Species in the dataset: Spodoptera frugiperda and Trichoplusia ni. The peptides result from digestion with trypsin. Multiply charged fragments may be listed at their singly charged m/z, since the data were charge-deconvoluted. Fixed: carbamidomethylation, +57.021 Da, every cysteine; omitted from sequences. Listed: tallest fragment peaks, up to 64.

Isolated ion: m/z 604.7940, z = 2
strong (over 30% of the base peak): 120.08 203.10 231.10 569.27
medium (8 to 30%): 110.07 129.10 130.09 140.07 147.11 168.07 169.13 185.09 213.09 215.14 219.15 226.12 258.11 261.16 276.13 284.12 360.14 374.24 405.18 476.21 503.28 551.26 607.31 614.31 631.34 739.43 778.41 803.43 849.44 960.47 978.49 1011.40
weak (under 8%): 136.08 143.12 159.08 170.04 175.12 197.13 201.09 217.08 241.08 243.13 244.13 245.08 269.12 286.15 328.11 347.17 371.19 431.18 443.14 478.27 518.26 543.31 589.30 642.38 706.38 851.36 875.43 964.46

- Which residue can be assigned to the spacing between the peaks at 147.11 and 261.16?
  The spacing comes out at 114.05. That corresponds to asparagine (N), residue mass 114.04.

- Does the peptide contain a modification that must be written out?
  No, nothing to report.

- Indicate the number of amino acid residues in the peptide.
  Residue count: 10.

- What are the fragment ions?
  120.08 Imm-F, 129.10 y1-H2O, 130.09 y1-NH3, 147.11 y1, 201.09 internal EA, 203.10 a2, 213.09 b2-H2O, 215.14 internal EL-CO, 231.10 b2, 243.13 internal EL, 244.13 y2-NH3, 258.11 internal QE, 261.16 y2, 276.13 internal FQ, 347.17 internal AFQ, 360.14 b3, 371.19 internal QEL, 374.24 y3, 405.18 internal FQE, 431.18 b4, 476.21 internal EAFQ, 503.28 y4, 518.26 internal FQEL, 614.31 y5-NH3, 631.34 y5, 778.41 y6, 849.44 y7, 978.49 y8

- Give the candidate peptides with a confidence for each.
  * TEEAFQELNK - 0.99

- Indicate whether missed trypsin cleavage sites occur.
  The peptide contains none.

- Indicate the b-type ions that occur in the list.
  b2, b3 and b4.